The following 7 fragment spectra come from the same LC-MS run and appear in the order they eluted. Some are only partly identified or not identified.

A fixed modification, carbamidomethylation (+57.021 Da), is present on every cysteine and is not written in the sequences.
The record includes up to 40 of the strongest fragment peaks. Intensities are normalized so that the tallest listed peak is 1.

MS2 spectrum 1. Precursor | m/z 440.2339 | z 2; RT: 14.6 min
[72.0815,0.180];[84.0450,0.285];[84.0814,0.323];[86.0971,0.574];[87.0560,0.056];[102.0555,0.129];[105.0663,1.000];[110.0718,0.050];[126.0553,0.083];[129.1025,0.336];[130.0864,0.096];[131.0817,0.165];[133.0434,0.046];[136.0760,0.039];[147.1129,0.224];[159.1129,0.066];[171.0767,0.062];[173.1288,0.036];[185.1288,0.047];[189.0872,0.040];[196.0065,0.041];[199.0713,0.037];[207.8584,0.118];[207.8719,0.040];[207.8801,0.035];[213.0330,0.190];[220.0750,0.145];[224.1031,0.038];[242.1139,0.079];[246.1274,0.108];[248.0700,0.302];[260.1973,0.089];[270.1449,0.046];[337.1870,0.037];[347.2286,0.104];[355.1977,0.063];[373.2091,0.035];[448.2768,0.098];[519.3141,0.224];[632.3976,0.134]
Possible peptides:
1) SCIATSIK (confidence 0.99)
Formula: C36H66N10O13S | Precursor mass error: +0.1 ppm | Matched intensity: 47% | From protein: E3 ubiquitin-protein ligase RNF125 (Rnf125, Q9D9R0) | Position in protein: 59-66 | Measured neutral mass: 878.453 Da | Order taken from the database: S1-C2
Ions assigned:
[72.0815,0.180] (unassigned);[84.0450,0.285] (unassigned);[84.0814,0.323] (Imm-K-NH3);[86.0971,0.574] (Imm-L/I);[87.0560,0.056] (unassigned);[102.0555,0.129] (unassigned);[105.0663,1.000] (unassigned);[110.0718,0.050] (unassigned);[126.0553,0.083] (unassigned);[129.1025,0.336] (y1-H2O);[130.0864,0.096] (y1-NH3);[131.0817,0.165] (unassigned);[133.0434,0.046] (Imm-C(cam));[136.0760,0.039] (unassigned);[147.1129,0.224] (y1);[159.1129,0.066] (unassigned);[171.0767,0.062] (unassigned);[173.1288,0.036] (unassigned);[185.1288,0.047] (unassigned);[189.0872,0.040] (unassigned);[196.0065,0.041] (unassigned);[199.0713,0.037] (unassigned);[207.8584,0.118] (unassigned);[207.8719,0.040] (unassigned);[207.8801,0.035] (unassigned);[213.0330,0.190] (unassigned);[220.0750,0.145] (a2);[224.1031,0.038] (unassigned);[242.1139,0.079] (unassigned);[246.1274,0.108] (unassigned);[248.0700,0.302] (b2);[260.1973,0.089] (y2);[270.1449,0.046] (unassigned);[337.1870,0.037] (unassigned);[347.2286,0.104] (y3);[355.1977,0.063] (unassigned);[373.2091,0.035] (internal-IATS);[448.2768,0.098] (y4);[519.3141,0.224] (y5);[632.3976,0.134] (y6)

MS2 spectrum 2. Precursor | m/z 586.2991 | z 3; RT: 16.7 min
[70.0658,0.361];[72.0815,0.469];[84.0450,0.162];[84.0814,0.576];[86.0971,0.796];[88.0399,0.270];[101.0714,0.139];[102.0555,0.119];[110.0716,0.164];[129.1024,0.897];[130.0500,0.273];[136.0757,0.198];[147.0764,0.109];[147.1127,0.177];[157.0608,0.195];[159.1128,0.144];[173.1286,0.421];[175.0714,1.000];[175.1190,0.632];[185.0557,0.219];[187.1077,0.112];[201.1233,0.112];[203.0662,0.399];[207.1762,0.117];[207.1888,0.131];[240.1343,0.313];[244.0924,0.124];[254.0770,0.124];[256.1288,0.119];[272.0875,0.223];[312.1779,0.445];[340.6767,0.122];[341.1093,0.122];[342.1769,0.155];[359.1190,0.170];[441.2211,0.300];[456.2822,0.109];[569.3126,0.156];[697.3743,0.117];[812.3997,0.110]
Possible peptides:
1) DSSSVEKVLDQKEHR (confidence 0.99)
Formula: C72H121N23O28 | Precursor mass error: +0.2 ppm | Matched intensity: 65% | From protein: Heterogeneous nuclear ribonucleoprotein A/B (Hnrnpab, Q99020) | Position in protein: 125-139 | Measured neutral mass: 1755.875 Da | Order taken from the database: D1-S2, S3-L9
Ions assigned:
[70.0658,0.361] (unassigned);[72.0815,0.469] (Imm-V);[84.0450,0.162] (Imm-E-H2O);[84.0814,0.576] (Imm-K-NH3);[86.0971,0.796] (Imm-L/I);[88.0399,0.270] (a1);[101.0714,0.139] (Imm-Q);[102.0555,0.119] (Imm-E);[110.0716,0.164] (Imm-H);[129.1024,0.897] (unassigned);[130.0500,0.273] (unassigned);[136.0757,0.198] (unassigned);[147.0764,0.109] (unassigned);[147.1127,0.177] (unassigned);[157.0608,0.195] (unassigned);[159.1128,0.144] (internal-SV-CO);[173.1286,0.421] (unassigned);[175.0714,1.000] (a2);[175.1190,0.632] (y1);[185.0557,0.219] (b2-H2O);[187.1077,0.112] (internal-SV);[201.1233,0.112] (unassigned);[203.0662,0.399] (b2);[207.1762,0.117] (unassigned);[207.1888,0.131] (unassigned);[240.1343,0.313] (unassigned);[244.0924,0.124] (internal-DQ);[254.0770,0.124] (unassigned);[256.1288,0.119] (unassigned);[272.0875,0.223] (b3-H2O);[312.1779,0.445] (y2);[340.6767,0.122] (y5-NH3²⁺);[341.1093,0.122] (unassigned);[342.1769,0.155] (unassigned);[359.1190,0.170] (b4-H2O);[441.2211,0.300] (y3);[456.2822,0.109] (internal-VEKV);[569.3126,0.156] (y4);[697.3743,0.117] (y5);[812.3997,0.110] (y6)

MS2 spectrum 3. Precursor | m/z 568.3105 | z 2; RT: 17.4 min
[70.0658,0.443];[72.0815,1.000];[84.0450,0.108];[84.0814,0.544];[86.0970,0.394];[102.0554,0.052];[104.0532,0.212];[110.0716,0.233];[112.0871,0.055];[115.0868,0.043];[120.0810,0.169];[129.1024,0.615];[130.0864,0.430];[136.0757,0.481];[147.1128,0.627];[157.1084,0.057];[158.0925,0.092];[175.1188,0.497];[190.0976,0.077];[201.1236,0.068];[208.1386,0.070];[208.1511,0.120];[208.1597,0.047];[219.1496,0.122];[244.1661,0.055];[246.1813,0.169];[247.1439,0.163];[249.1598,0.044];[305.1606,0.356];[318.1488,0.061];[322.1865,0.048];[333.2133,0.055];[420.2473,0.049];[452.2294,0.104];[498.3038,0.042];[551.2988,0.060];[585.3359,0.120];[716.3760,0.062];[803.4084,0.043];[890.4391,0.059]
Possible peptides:
1) RIEVSMSSVK (confidence 0.99)
Formula: C47H86N14O16S | Precursor mass error: -0.2 ppm | Matched intensity: 58% | From protein: Galectin-3-binding protein (Lgals3bp, Q07797) | Position in protein: 216-225 | Measured neutral mass: 1134.606 Da | Order taken from the database: R1-V4
Ions assigned:
[70.0658,0.443] (unassigned);[72.0815,1.000] (Imm-V);[84.0450,0.108] (Imm-E-H2O);[84.0814,0.544] (Imm-K-NH3);[86.0970,0.394] (Imm-L/I);[102.0554,0.052] (Imm-E);[104.0532,0.212] (Imm-M);[110.0716,0.233] (unassigned);[112.0871,0.055] (Imm-R-NH3);[115.0868,0.043] (unassigned);[120.0810,0.169] (unassigned);[129.1024,0.615] (y1-H2O);[130.0864,0.430] (y1-NH3);[136.0757,0.481] (unassigned);[147.1128,0.627] (y1);[157.1084,0.057] (unassigned);[158.0925,0.092] (unassigned);[175.1188,0.497] (unassigned);[190.0976,0.077] (unassigned);[201.1236,0.068] (unassigned);[208.1386,0.070] (unassigned);[208.1511,0.120] (unassigned);[208.1597,0.047] (unassigned);[219.1496,0.122] (unassigned);[244.1661,0.055] (unassigned);[246.1813,0.169] (y2);[247.1439,0.163] (unassigned);[249.1598,0.044] (unassigned);[305.1606,0.356] (unassigned);[318.1488,0.061] (internal-VSM);[322.1865,0.048] (unassigned);[333.2133,0.055] (y3);[420.2473,0.049] (y4);[452.2294,0.104] (unassigned);[498.3038,0.042] (b4);[551.2988,0.060] (unassigned);[585.3359,0.120] (b5);[716.3760,0.062] (b6);[803.4084,0.043] (b7);[890.4391,0.059] (b8)

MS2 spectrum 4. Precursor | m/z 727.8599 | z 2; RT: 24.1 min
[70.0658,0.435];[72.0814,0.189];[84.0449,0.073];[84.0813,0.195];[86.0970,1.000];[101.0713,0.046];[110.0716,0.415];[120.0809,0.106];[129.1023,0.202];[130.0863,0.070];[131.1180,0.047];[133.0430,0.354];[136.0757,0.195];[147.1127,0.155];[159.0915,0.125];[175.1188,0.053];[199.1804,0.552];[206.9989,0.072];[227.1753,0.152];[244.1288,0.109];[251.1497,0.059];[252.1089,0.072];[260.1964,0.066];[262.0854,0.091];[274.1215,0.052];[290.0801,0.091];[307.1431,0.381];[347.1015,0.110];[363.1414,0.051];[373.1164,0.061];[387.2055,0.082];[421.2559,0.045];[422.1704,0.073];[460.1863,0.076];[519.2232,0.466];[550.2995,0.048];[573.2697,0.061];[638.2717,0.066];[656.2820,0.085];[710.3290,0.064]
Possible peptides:
1) LLCEGLLHPDCK (confidence 0.99)
Formula: C62H103N17O19S2 | Precursor mass error: -0.4 ppm | Matched intensity: 81% | From protein: NACHT, LRR and PYD domains-containing protein 3 (Nlrp3, Q8R4B8) | Position in protein: 928-939 | Measured neutral mass: 1453.705 Da | Order taken from the database: E4-G5
Ions assigned:
[70.0658,0.435] (Imm-P);[72.0814,0.189] (unassigned);[84.0449,0.073] (Imm-E-H2O);[84.0813,0.195] (Imm-K-NH3);[86.0970,1.000] (Imm-L/I);[101.0713,0.046] (unassigned);[110.0716,0.415] (Imm-H);[120.0809,0.106] (unassigned);[129.1023,0.202] (y1-H2O);[130.0863,0.070] (y1-NH3);[131.1180,0.047] (unassigned);[133.0430,0.354] (Imm-C(cam));[136.0757,0.195] (unassigned);[147.1127,0.155] (y1);[159.0915,0.125] (unassigned);[175.1188,0.053] (unassigned);[199.1804,0.552] (a2);[206.9989,0.072] (unassigned);[227.1753,0.152] (b2);[244.1288,0.109] (unassigned);[251.1497,0.059] (internal-LH);[252.1089,0.072] (unassigned);[260.1964,0.066] (unassigned);[262.0854,0.091] (internal-CE-CO);[274.1215,0.052] (internal-LC);[290.0801,0.091] (internal-CE);[307.1431,0.381] (y2);[347.1015,0.110] (internal-CEG);[363.1414,0.051] (unassigned);[373.1164,0.061] (internal-PDC);[387.2055,0.082] (b3);[421.2559,0.045] (internal-GLLH);[422.1704,0.073] (y3);[460.1863,0.076] (internal-LCEG);[519.2232,0.466] (y4);[550.2995,0.048] (unassigned);[573.2697,0.061] (b5);[638.2717,0.066] (y5-H2O);[656.2820,0.085] (y5);[710.3290,0.064] (unassigned)

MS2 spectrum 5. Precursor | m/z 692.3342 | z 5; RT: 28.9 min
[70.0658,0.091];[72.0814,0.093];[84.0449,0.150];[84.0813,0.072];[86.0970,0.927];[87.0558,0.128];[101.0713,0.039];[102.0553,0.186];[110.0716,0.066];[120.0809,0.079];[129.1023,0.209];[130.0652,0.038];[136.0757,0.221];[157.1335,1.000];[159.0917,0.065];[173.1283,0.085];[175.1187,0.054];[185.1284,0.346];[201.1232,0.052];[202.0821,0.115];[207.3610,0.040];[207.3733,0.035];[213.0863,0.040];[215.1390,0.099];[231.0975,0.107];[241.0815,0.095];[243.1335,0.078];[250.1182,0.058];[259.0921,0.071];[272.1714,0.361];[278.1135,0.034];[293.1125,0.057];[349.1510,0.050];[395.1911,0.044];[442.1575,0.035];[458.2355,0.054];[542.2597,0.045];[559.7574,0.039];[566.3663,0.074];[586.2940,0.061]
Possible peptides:
1) ALEESNYELEGKIKEWYEKHGNSHQGEPR (confidence 0.60)
Measured neutral mass: 3456.635 Da
Ions assigned:
[70.0658,0.091] (Imm-P);[72.0814,0.093] (unassigned);[84.0449,0.150] (Imm-E-H2O);[84.0813,0.072] (Imm-K-NH3);[86.0970,0.927] (Imm-L/I);[87.0558,0.128] (Imm-N);[101.0713,0.039] (Imm-Q);[102.0553,0.186] (Imm-E);[110.0716,0.066] (Imm-H);[120.0809,0.079] (unassigned);[129.1023,0.209] (unassigned);[130.0652,0.038] (unassigned);[136.0757,0.221] (Imm-Y);[157.1335,1.000] (a2);[159.0917,0.065] (Imm-W);[173.1283,0.085] (unassigned);[175.1187,0.054] (y1);[185.1284,0.346] (b2);[201.1232,0.052] (unassigned);[202.0821,0.115] (internal-SN);[207.3610,0.040] (unassigned);[207.3733,0.035] (unassigned);[213.0863,0.040] (unassigned);[215.1390,0.099] (internal-LE-CO);[231.0975,0.107] (internal-EE-CO);[241.0815,0.095] (internal-EE-H2O);[243.1335,0.078] (internal-LE);[250.1182,0.058] (internal-NY-CO);[259.0921,0.071] (internal-EE);[272.1714,0.361] (y2);[278.1135,0.034] (internal-NY);[293.1125,0.057] (internal-YE);[349.1510,0.050] (unassigned);[395.1911,0.044] (unassigned);[442.1575,0.035] (unassigned);[458.2355,0.054] (y4);[542.2597,0.045] (unassigned);[559.7574,0.039] (y10²⁺);[566.3663,0.074] (unassigned);[586.2940,0.061] (y5)

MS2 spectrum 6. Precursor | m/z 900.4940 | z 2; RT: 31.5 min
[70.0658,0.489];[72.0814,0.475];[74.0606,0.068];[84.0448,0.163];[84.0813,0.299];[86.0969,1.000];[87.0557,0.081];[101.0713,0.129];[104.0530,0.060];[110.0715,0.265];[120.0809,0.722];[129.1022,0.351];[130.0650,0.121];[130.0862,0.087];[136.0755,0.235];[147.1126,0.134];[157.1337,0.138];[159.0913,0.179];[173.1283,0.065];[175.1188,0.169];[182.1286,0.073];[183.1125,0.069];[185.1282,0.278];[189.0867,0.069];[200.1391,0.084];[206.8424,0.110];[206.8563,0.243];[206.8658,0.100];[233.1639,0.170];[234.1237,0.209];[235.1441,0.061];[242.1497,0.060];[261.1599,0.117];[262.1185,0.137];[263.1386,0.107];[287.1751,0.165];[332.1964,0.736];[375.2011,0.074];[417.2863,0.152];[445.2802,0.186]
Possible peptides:
1) ALFIIGPTTPTHTGAFR (confidence 0.90)
Formula: C84H130N22O22 | Precursor mass error: +0.2 ppm | Matched intensity: 53% | Measured neutral mass: 1798.973 Da | Order taken from the database: A1-L2, I5-F16
Ions assigned:
[70.0658,0.489] (Imm-P);[72.0814,0.475] (unassigned);[74.0606,0.068] (Imm-T);[84.0448,0.163] (unassigned);[84.0813,0.299] (unassigned);[86.0969,1.000] (Imm-L/I);[87.0557,0.081] (unassigned);[101.0713,0.129] (unassigned);[104.0530,0.060] (unassigned);[110.0715,0.265] (Imm-H);[120.0809,0.722] (Imm-F);[129.1022,0.351] (unassigned);[130.0650,0.121] (unassigned);[130.0862,0.087] (unassigned);[136.0755,0.235] (unassigned);[147.1126,0.134] (unassigned);[157.1337,0.138] (a2);[159.0913,0.179] (unassigned);[173.1283,0.065] (unassigned);[175.1188,0.169] (y1);[182.1286,0.073] (unassigned);[183.1125,0.069] (unassigned);[185.1282,0.278] (b2);[189.0867,0.069] (unassigned);[200.1391,0.084] (unassigned);[206.8424,0.110] (unassigned);[206.8563,0.243] (unassigned);[206.8658,0.100] (unassigned);[233.1639,0.170] (internal-LF-CO);[234.1237,0.209] (unassigned);[235.1441,0.061] (unassigned);[242.1497,0.060] (unassigned);[261.1599,0.117] (internal-LF);[262.1185,0.137] (unassigned);[263.1386,0.107] (unassigned);[287.1751,0.165] (unassigned);[332.1964,0.736] (b3);[375.2011,0.074] (unassigned);[417.2863,0.152] (a4);[445.2802,0.186] (b4)

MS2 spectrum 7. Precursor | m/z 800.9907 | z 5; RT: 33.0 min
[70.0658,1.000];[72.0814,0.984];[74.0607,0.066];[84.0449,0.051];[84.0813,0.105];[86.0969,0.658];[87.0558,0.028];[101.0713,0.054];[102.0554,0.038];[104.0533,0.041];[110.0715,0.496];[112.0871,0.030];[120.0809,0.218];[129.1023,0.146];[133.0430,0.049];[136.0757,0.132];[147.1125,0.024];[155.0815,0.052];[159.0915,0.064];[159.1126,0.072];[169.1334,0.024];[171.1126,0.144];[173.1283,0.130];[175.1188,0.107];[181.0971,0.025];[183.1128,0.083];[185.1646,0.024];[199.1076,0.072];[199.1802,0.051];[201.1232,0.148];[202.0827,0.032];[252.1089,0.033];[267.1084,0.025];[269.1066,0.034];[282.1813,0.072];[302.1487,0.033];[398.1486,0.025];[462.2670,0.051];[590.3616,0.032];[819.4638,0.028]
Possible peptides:
1) LSVPTSEWQRGDVFTCSVMHEALHNHYTQKSISR (confidence 0.60)
Measured neutral mass: 3999.917 Da
Ions assigned:
[70.0658,1.000] (Imm-P);[72.0814,0.984] (Imm-V);[74.0607,0.066] (Imm-T);[84.0449,0.051] (Imm-E-H2O);[84.0813,0.105] (Imm-K-NH3);[86.0969,0.658] (Imm-L/I);[87.0558,0.028] (Imm-N);[101.0713,0.054] (Imm-Q);[102.0554,0.038] (Imm-E);[104.0533,0.041] (Imm-M);[110.0715,0.496] (Imm-H);[112.0871,0.030] (Imm-R-NH3);[120.0809,0.218] (Imm-F);[129.1023,0.146] (unassigned);[133.0430,0.049] (Imm-C(cam));[136.0757,0.132] (Imm-Y);[147.1125,0.024] (unassigned);[155.0815,0.052] (unassigned);[159.0915,0.064] (Imm-W);[159.1126,0.072] (unassigned);[169.1334,0.024] (unassigned);[171.1126,0.144] (internal-PT-CO);[173.1283,0.130] (a2);[175.1188,0.107] (y1);[181.0971,0.025] (internal-PT-H2O);[183.1128,0.083] (b2-H2O);[185.1646,0.024] (unassigned);[199.1076,0.072] (internal-PT);[199.1802,0.051] (unassigned);[201.1232,0.148] (b2);[202.0827,0.032] (unassigned);[252.1089,0.033] (internal-HN);[267.1084,0.025] (internal-HE);[269.1066,0.034] (internal-MH);[282.1813,0.072] (b3-H2O);[302.1487,0.033] (unassigned);[398.1486,0.025] (internal-MHE);[462.2670,0.051] (y4);[590.3616,0.032] (y5);[819.4638,0.028] (y7)

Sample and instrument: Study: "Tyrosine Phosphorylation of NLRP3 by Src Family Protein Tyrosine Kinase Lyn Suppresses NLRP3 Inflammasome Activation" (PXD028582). Sample organism: Mus musculus. Cleaved with trypsin. Spectrometer: Q Exactive HF.